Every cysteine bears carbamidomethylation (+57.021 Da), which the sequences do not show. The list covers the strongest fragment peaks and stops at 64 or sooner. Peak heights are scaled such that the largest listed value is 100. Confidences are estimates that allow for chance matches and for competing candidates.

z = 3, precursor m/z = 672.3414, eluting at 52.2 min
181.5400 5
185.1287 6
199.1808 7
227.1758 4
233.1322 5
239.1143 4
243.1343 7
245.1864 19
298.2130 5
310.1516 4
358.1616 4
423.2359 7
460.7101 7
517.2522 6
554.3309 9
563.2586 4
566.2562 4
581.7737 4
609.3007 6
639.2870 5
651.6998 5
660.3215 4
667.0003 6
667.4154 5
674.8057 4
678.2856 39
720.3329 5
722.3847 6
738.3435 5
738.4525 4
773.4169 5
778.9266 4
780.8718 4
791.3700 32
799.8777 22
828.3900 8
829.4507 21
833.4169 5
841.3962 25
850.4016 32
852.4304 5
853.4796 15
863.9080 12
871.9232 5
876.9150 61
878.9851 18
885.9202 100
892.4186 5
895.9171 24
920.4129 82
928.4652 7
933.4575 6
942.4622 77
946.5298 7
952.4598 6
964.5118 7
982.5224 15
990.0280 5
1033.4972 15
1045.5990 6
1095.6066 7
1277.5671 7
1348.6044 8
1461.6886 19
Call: RYNEDLELEDAIHTAIL (prob. 0.99)
PTMs: none; Chemical formula: C88H139N23O31; Calculated mass: 2014.0007 Da; Matched intensity: 77%; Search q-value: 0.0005; Protein: Proteasome subunit alpha type-2 (PSMA2, P25787); Species: Homo sapiens; Peptide ends: one end was not made by the enzyme; Residues the ladder does not order: R1-E4
Explained peaks:
181.5400 5 ?
185.1287 6 internal AI
199.1808 7 ?
227.1758 4 y2-H2O
233.1322 5 ?
239.1143 4 internal HT
243.1343 7 internal LE
245.1864 19 y2
298.2130 5 y3-H2O
310.1516 4 internal HTA
358.1616 4 internal EDL
423.2359 7 internal AIHT
460.7101 7 b7^2+
517.2522 6 b8^2+
554.3309 9 y5
563.2586 4 b4
566.2562 4 ?
581.7737 4 b9^2+
609.3007 6 ?
639.2870 5 b10^2+
651.6998 5 ?
660.3215 4 ?
667.0003 6 ?
667.4154 5 y6
674.8057 4 b11^2+
678.2856 39 b5
720.3329 5 ?
722.3847 6 ?
738.3435 5 ?
738.4525 4 y7
773.4169 5 ?
778.9266 4 ?
780.8718 4 ?
791.3700 32 b6
799.8777 22 b13^2+
828.3900 8 ?
829.4507 21 ?
833.4169 5 ?
841.3962 25 b14-H2O^2+
850.4016 32 b14^2+
852.4304 5 ?
853.4796 15 y8
863.9080 12 ?
871.9232 5 ?
876.9150 61 b15-H2O^2+
878.9851 18 ?
885.9202 100 b15^2+
892.4186 5 a7
895.9171 24 ?
920.4129 82 b7
928.4652 7 ?
933.4575 6 b16-H2O^2+
942.4622 77 b16^2+
946.5298 7 ?
952.4598 6 ?
964.5118 7 y9-H2O
982.5224 15 y9
990.0280 5 ?
1033.4972 15 b8
1045.5990 6 ?
1095.6066 7 y10
1277.5671 7 b10
1348.6044 8 b11
1461.6886 19 b12

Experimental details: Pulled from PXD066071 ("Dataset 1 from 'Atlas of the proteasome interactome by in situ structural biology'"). Source species: Homo sapiens. Recorded for this sample: treatment: in situ SDA crosslinking with UV; fraction: SEC fraction 7. For digestion, trypsin was used. The instrument used was Orbitrap Eclipse.